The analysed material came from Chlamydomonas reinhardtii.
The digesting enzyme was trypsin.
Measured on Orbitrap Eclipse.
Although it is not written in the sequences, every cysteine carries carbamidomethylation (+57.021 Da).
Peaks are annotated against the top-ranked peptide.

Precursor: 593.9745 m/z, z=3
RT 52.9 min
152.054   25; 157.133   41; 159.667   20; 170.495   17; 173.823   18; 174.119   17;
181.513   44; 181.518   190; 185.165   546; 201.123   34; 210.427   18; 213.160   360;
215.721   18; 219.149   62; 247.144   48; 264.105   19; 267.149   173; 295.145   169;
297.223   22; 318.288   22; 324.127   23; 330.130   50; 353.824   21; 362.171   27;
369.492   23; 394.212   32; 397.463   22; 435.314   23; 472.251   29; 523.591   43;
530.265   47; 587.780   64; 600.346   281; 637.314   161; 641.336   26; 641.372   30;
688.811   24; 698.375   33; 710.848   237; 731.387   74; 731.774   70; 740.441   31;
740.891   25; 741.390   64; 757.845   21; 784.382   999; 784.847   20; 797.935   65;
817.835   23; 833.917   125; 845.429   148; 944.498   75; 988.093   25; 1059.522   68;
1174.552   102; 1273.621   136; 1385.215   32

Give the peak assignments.
y5 (600.346); y6 (731.387); y7 (845.429); y8 (944.498); y9 (1059.522); y9^2 (530.265); y10 (1174.552); y10^2 (587.780); y11 (1273.621); y11^2 (637.314); y12^2 (710.848); y13^2 (784.382); y14^2 (833.917); b2 (213.160); a2 (185.165); internal-VF-CO (219.149); internal-VF (247.144); internal-FF-CO (267.149); internal-FF (295.145); internal-VDD (330.130); internal-FVD (362.171); internal-VFF (394.212)

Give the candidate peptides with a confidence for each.
IVFFVDDVNMPAREK
Match probability: 0.99

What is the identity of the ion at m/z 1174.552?
The peak at m/z 1174.552 comes from y10, that is, the last 10 residues (DDVNMPAREK), charge 1+.

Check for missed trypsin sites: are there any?
Yes: after R13 (1 in all).

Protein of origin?
AAA+ ATPase domain-containing protein (CHLRE_14g627576v5, A0A2K3CYE9), residues 2207 to 2221.